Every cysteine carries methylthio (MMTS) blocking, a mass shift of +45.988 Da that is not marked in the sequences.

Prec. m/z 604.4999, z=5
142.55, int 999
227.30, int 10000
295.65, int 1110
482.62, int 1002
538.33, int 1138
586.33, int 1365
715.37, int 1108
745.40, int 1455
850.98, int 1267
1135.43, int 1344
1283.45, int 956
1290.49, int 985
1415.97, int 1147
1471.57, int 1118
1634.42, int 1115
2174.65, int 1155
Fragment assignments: 586.33 y6 | 715.37 y7 | 1135.43 b10
Candidate peptides:
#1 IDMGCHIDGFIALVGHTHVLQEGPLSGR (60%)
Observed mass: 3017.463 Da

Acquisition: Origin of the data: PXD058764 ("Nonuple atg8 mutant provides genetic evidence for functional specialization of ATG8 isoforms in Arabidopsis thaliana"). The sample under study is from Arabidopsis thaliana. Sample conditions: strain: Col-0; material: seedlings, 7-day-old; extract: streptavidin pull-down of biotinylated proteins, on-bead trypsin digest. Proteins were cut into peptides with trypsin. The fragmentation method was HCD, and the measurements were made on Orbitrap Exploris 480.